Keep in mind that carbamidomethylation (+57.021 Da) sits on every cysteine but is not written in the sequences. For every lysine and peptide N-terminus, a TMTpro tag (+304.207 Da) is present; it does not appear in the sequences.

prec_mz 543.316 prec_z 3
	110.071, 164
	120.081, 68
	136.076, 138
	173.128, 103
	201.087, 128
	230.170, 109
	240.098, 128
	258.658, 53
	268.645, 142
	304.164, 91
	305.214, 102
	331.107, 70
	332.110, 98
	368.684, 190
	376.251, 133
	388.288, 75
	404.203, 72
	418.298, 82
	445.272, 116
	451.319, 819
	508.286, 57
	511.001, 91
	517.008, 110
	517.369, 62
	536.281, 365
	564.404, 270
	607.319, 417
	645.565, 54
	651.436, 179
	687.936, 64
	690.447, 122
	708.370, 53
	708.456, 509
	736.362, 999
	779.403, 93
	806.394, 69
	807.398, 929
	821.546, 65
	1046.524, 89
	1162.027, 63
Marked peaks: 451.32 -> y1 +K, 564.40 -> y2 +L, 651.44 -> y3 +S, 708.46 -> y4 +G, 821.55 -> y5 +L, 376.25 -> b1 +A, 536.28 -> b2 +C, 607.32 -> b3 +A, 736.36 -> b4 +E, 807.40 -> b5 +A, 690.45 -> y4-H2O, 1046.52 -> b8-H2O, 508.29 -> a2, 708.37 -> a4, 779.40 -> a5, 201.09 -> internal AE, 305.21 -> cleaved tag
Candidate peptides:
* ACAEALGSLK: 99%
PTMs: only the fixed ones
Intensity explained: 71%
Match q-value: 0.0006
From protein: Mammary tumor virus receptor 2, isoform CRA_a (Znrd2, A6HZ96)
Taxon: Rattus norvegicus
Precursor neutral mass: 1626.926 Da
Order taken from the database: none

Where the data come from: Sample source (organism): Rattus norvegicus. The sample: material: hippocampus; time: young adult (8 weeks old at start); extract: phosphopeptide enrichment; tmt mix: ethanol gavage and water gavage rats; fraction: 10. Enzyme used for proteolysis: trypsin. The data come from Q Exactive HF.